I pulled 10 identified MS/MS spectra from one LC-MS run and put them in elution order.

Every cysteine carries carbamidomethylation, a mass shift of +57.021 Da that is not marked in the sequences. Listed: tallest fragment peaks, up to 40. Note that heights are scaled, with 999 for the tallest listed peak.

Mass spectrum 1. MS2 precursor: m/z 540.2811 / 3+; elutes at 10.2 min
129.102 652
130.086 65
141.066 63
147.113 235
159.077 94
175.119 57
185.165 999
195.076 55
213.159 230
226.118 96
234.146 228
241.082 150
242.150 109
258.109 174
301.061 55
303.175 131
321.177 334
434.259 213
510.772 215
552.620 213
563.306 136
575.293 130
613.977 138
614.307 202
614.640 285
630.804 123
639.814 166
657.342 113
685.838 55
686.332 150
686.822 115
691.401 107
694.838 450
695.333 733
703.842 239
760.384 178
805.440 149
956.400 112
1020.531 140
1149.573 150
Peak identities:
129.102  y1-H2O
130.086  y1-NH3
147.113  y1
185.165  a2
213.159  b2
234.146  y2
242.150  LQ internal
258.109  QE internal
321.177  y3
434.259  y4
510.772  y9++
563.306  y5
575.293  y10++
630.804  y11-H2O++
639.814  y11++
686.332  b6
691.401  y6
694.838  y12-H2O++
695.333  y12-NH3++
703.842  y12++
760.384  y13++
805.440  y7
1020.531  y9
1149.573  y10
Putative peptide: VLQEESQNKEISSK - very strong, 99%
Modified residues: none
Share of listed intensity explained: 77%
Bonds covered: 13 of 13
Protein: Spectrin alpha chain, erythrocytic 1 (SPTA1, P02549)
Protein positions: 1889-1902
Measured neutral mass: 1617.821 Da

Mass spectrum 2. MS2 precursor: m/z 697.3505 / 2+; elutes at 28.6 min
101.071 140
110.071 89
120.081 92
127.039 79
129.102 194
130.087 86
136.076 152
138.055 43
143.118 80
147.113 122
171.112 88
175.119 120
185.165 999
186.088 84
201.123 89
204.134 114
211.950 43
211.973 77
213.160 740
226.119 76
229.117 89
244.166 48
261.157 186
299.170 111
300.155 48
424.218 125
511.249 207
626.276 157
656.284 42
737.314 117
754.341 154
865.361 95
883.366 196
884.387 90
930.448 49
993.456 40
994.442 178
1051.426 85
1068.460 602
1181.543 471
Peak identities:
101.071  immonium Q
129.102  y1-H2O
130.087  y1-NH3
136.076  immonium Y
143.118  LG-CO internal
147.113  y1
171.112  LG internal
185.165  a2
186.088  GQ internal
204.134  y2
213.160  b2
261.157  y3
299.170  LGQ internal
424.218  y4
511.249  y5
626.276  y6
737.314  y7-NH3
754.341  y7
865.361  y8-H2O
1051.426  y10-NH3
1068.460  y10
1181.543  y11
Putative peptide: IVLGQEQDSYGGK - very strong, 99%
Modified residues: none
Share of listed intensity explained: 77%
Bonds covered: 9 of 12
Protein: Serum amyloid P-component (APCS, P02743)
Protein positions: 150-162
Measured neutral mass: 1392.686 Da

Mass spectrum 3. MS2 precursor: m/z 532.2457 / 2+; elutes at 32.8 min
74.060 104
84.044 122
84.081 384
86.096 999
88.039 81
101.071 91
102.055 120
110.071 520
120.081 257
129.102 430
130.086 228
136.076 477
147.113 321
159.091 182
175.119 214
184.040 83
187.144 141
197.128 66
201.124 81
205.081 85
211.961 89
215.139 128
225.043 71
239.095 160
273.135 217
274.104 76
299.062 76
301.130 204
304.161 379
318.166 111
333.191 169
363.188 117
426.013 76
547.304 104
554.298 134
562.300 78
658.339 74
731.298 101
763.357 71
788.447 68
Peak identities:
84.081  immonium K-NH3
86.096  immonium L/I
88.039  immonium D
110.071  immonium H
129.102  y1-H2O
130.086  y1-NH3
136.076  immonium Y
147.113  y1
159.091  immonium W
201.124  SL internal
273.135  a2
301.130  b2
333.191  y2
731.298  b6
763.357  y6
Putative peptide: HYSLDDWK - strong, 90%
Modified residues: none
Share of listed intensity explained: 60%
Bonds covered: 3 of 7
Protein: GMP reductase 1 (GMPR, P36959)
Protein positions: 79-86
Measured neutral mass: 1062.477 Da

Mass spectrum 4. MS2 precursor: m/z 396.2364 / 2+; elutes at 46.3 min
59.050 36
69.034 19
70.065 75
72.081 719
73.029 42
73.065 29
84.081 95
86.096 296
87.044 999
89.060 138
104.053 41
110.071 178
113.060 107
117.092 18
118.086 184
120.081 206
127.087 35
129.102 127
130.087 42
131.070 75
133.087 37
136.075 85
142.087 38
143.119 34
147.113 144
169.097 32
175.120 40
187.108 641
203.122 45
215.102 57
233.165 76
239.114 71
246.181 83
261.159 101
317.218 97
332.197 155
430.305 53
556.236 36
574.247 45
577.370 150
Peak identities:
72.081  immonium V
84.081  immonium K-NH3
86.096  immonium L/I
120.081  immonium F
129.102  y1-H2O
130.087  y1-NH3
147.113  y1
187.108  a2
215.102  b2
233.165  FI-CO internal
246.181  y2
261.159  FI internal
317.218  y3
332.197  FIA internal
430.305  y4
577.370  y5
Putative peptide: DVFIAVK - very strong, 99%
Modified residues: none
Share of listed intensity explained: 55%
Bonds covered: 5 of 6
Measured neutral mass: 790.458 Da

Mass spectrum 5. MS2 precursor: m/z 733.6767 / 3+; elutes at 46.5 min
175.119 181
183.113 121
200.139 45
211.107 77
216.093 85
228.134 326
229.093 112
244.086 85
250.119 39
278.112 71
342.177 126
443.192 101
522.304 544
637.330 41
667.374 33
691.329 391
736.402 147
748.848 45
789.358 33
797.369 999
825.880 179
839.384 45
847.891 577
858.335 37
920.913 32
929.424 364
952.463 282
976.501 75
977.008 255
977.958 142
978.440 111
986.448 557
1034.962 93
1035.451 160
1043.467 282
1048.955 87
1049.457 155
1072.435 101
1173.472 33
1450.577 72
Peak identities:
175.119  y1
200.139  a2
211.107  b2-NH3
228.134  b2
229.093  NN internal
250.119  NY-CO internal
278.112  NY internal
342.177  b3
522.304  y4
637.330  y5
691.329  y11++
736.402  y6
748.848  y12++
797.369  y13++
839.384  y14-NH3++
847.891  y14++
920.913  y15-NH3++
929.424  y15++
986.448  y16++
1034.962  y17-NH3++
1043.467  y17++
Putative peptide: INNYTPDMNREDVDYAIR - very strong, 99%
Modified residues: none
Share of listed intensity explained: 70%
Bonds covered: 11 of 17
Protein: Macrophage metalloelastase (MMP12, P39900)
Protein positions: 118-135
Measured neutral mass: 2198.008 Da

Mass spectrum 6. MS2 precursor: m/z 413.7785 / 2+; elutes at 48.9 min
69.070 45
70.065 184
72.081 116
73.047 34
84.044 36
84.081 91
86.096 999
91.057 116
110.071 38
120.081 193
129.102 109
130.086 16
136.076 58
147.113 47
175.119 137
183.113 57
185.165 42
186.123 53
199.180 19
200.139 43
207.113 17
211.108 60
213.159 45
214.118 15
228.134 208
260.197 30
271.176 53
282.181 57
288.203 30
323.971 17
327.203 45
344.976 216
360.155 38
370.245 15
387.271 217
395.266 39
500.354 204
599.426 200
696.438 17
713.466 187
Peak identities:
72.081  immonium V
86.096  immonium L/I
175.119  y1
185.165  VI-CO internal
186.123  NV-CO internal
200.139  a2
211.108  b2-NH3
213.159  VI internal
214.118  NV internal
228.134  b2
271.176  y2-NH3
288.203  y2
327.203  b3
370.245  y3-NH3
387.271  y3
500.354  y4
599.426  y5
696.438  y6-NH3
713.466  y6
Putative peptide: INVIVLR - strong, 95%
Modified residues: none
Share of listed intensity explained: 65%
Bonds covered: 6 of 6
Measured neutral mass: 825.542 Da

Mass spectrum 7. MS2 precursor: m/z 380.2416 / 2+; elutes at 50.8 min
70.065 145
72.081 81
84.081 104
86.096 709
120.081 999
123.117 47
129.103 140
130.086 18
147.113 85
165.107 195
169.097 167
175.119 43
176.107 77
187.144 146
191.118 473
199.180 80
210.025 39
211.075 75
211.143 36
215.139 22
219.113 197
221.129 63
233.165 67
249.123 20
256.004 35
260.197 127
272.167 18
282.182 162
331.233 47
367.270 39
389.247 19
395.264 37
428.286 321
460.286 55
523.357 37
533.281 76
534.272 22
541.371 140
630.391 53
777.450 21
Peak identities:
70.065  immonium P
84.081  immonium K-NH3
86.096  immonium L/I
120.081  immonium F
129.103  y1-H2O
130.086  y1-NH3
147.113  y1
169.097  PA internal
191.118  a2
211.143  LP internal
219.113  b2
260.197  y2
282.182  LPA internal
331.233  y3
395.264  LPAL internal
428.286  y4
541.371  y5
Putative peptide: AFLPALK - very strong, 99%
Modified residues: none
Share of listed intensity explained: 75%
Bonds covered: 5 of 6
Protein: Protein 4.2 (EPB42, P16452)
Protein positions: 51-57
Measured neutral mass: 758.469 Da

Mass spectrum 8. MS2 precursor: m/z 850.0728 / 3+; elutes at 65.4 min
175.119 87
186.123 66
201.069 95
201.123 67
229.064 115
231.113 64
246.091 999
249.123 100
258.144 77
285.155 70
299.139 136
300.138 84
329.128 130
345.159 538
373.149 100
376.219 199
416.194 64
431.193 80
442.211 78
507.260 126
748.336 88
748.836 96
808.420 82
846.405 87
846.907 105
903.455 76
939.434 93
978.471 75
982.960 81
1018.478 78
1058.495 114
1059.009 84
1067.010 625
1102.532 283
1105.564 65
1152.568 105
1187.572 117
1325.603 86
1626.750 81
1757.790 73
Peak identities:
229.064  b2-NH3
246.091  b2
258.144  y2-NH3
285.155  NVA internal
329.128  PAC internal
345.159  b3
373.149  DWA internal
376.219  y3
416.194  b4
442.211  PACL internal
507.260  y4
808.420  y7
846.405  y14++
846.907  y14++ isotope
982.960  y16++
1018.478  y17++
1058.495  y18-NH3++
1067.010  y18++
1102.532  y19++
Putative peptide: MNVAPACLPERDWAESTLMTQK - strong, 90%
Modified residues: only the fixed ones
Share of listed intensity explained: 68%
Bonds covered: 9 of 21
Protein: Coagulation factor X (F10, P00742)
Protein positions: 336-357
Measured neutral mass: 2547.197 Da

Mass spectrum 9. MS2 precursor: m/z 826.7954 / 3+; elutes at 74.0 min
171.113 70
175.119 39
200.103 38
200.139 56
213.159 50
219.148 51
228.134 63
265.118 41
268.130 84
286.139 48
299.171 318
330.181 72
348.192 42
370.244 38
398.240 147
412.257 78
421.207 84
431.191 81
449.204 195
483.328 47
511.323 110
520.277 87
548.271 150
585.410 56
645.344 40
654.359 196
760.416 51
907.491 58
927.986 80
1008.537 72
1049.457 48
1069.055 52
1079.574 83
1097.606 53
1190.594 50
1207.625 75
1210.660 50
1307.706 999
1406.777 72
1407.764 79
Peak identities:
171.113  b2
175.119  y1
200.103  AQ internal
200.139  QV-CO internal
213.159  VI internal
228.134  QV internal
265.118  TY internal
268.130  PST-H2O internal
286.139  PST internal
299.171  b3
370.244  a4
398.240  b4
412.257  AQVI internal
449.204  PSTY internal
483.328  a5
511.323  b5
548.271  PSTYV internal
585.410  y5
645.344  y12-H2O++
654.359  y12++
927.986  y17++
1210.660  y11
1307.706  y12
1406.777  y13
Putative peptide: VAQVIIPSTYVPGTTNHDIALLR - strong, 90%
Modified residues: none
Share of listed intensity explained: 75%
Bonds covered: 10 of 22
Protein: Coagulation factor VII (F7, P08709)
Protein positions: 285-307
Measured neutral mass: 2477.364 Da

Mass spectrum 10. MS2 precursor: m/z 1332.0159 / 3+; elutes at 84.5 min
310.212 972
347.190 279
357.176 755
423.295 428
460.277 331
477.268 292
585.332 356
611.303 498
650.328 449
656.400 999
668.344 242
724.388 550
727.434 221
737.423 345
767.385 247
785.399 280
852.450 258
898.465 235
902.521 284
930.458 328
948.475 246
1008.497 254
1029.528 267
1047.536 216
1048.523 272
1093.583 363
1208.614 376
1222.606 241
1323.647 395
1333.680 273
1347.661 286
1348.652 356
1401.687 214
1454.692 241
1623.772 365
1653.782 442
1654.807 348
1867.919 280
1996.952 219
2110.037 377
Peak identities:
357.176  b3
477.268  y4
737.423  y6
767.385  b7-H2O
785.399  b7
852.450  y7
1093.583  y9
1208.614  y10
1323.647  y11
1454.692  y12
1653.782  y14
1654.807  b16-H2O
1867.919  y16
1996.952  y17
2110.037  y18
Putative peptide: LDQIESVITATSANTQLVLETLAQMDDLQDFLSKDK - strong, 90%
Modified residues: none
Share of listed intensity explained: 36%
Bonds covered: 13 of 35
Protein: Inter-alpha-trypsin inhibitor heavy chain H2 (ITIH2, P19823)
Protein positions: 538-573
Measured neutral mass: 3993.026 Da

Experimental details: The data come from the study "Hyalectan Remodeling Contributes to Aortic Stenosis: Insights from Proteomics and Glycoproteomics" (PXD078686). Sampled organism(s): Homo sapiens. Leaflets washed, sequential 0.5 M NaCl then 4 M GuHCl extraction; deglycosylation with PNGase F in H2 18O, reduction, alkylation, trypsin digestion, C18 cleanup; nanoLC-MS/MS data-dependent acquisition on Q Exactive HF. Recorded for this sample: material: aortic valve leaflet; extract: 4 M guanidine hydrochloride extract (core matrisome), deglycosylated. Proteolysis was carried out with trypsin. Run on Q Exactive HF, fragmented with HCD.